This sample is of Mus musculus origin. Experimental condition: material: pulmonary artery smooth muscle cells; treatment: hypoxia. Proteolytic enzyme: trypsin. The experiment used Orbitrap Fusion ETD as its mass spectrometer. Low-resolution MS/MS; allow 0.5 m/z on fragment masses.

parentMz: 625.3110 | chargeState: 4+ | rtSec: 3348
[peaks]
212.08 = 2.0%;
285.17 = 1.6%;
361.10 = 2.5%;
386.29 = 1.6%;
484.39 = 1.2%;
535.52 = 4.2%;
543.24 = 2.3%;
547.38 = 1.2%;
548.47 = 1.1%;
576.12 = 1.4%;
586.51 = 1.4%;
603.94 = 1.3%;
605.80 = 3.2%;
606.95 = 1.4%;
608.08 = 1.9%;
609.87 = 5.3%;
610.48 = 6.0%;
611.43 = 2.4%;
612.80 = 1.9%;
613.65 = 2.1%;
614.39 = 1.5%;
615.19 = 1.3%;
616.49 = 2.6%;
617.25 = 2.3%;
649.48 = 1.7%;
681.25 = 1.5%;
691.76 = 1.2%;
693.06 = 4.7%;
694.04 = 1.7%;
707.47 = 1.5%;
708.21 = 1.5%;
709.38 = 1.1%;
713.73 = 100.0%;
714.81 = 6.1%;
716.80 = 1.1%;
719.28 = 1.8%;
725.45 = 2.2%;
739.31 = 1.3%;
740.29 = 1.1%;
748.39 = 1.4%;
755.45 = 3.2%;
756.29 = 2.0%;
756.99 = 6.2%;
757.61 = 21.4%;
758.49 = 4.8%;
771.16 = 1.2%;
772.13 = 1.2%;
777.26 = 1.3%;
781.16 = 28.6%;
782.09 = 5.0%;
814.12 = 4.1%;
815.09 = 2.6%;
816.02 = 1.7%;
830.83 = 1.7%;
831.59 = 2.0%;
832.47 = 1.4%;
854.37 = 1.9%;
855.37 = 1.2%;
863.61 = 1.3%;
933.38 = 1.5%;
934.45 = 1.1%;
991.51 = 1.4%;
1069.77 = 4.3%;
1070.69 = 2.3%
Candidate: GTAMPGEEVLESSQEALHVTERK
Chance of being right: 90%
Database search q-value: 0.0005
Organism: Mus musculus
Fragment ions:
212.08: b3-H2O+
361.10: b4+
543.24: y14+++
605.80: y10++
693.06: y12++
713.73: y19+++
755.45: b8-H2O+
756.29: b8-H2O+ iso1
757.61: y13++
781.16: y21+++
814.12: y14++
1069.77: y19++